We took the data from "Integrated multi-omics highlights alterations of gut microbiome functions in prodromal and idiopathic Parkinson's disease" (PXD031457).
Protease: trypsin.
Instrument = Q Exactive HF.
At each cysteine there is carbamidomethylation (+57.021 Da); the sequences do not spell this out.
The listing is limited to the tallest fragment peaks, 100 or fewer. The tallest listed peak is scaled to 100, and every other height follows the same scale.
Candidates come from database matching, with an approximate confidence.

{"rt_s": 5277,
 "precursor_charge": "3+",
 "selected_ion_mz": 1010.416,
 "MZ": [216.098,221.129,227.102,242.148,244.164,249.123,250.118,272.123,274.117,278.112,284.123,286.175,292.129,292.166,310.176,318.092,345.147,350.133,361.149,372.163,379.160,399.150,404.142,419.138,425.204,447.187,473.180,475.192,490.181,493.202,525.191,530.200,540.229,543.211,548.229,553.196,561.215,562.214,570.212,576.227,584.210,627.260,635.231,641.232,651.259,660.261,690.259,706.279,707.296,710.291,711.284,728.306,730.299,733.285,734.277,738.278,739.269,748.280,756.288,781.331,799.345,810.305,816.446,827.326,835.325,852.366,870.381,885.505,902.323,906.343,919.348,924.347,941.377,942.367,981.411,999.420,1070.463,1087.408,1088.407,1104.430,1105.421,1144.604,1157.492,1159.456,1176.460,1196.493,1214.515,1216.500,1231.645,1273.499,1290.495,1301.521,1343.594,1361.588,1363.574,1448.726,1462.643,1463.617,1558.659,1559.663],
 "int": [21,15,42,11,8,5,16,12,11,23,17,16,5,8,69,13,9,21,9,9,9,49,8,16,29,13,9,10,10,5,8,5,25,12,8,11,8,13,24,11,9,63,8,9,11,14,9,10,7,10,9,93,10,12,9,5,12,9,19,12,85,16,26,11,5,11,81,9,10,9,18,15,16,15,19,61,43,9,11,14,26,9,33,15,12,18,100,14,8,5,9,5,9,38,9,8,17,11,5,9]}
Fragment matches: 310.176 = y2 +YK; 425.204 = y3 +D; 540.229 = y4 +D; 627.260 = y5 +S; 728.306 = y6 +T; 799.345 = y7 +A; 870.381 = y8 +A; 999.420 = y9 +E; 1070.463 = y10 +A; 1157.492 = y11 +S; 1214.515 = y12 +G; 1361.588 = y13 +F; 1462.643 = y14 +T; 350.133 = b3 +ADY; 447.187 = b4 +P; 576.227 = b5 +E; 748.280 = b7 +GD; 919.348 = b9 +GN; 1105.421 = b10 +W; 1176.460 = b11 +A; 1290.495 = b12 +N; 292.166 = y2-18; 710.291 = y6-18; 711.284 = y6-17; 781.331 = y7-18; 852.366 = y8-18; 981.411 = y9-18; 1196.493 = y12-18; 1558.659 = y15-18; 1559.663 = y15-17; 902.323 = b9-17; 1087.408 = b10-18; 216.098 = int. NT; 221.129 = int. TF-28; 227.102 = int. PE; 249.123 = int. TF; 250.118 = int. NY-28; 272.123 = int. AEA; 274.117 = int. FGS-18; 278.112 = int. NY; 284.123 = int. PEG; 292.129 = int. FGS; 318.092 = int. SDD; 361.149 = int. YNT-18; 372.163 = int. NWA; 379.160 = int. YNT; 399.150 = int. PEGD; 419.138 = int. TSDD; 473.180 = int. DGNW; 493.202 = int. NYNT; 570.212 = int. PEGDGN; 1088.407 = b10-18 isotope
Suggested sequence: ADYPEGDGNWANYNTFGSAEAATSDDYK (confidence 0.99)
Elemental formula: C131H177N33O51; Calculated mass: 3028.2271 Da; Intensity explained: 72%; Cleavages seen: 21 of 27; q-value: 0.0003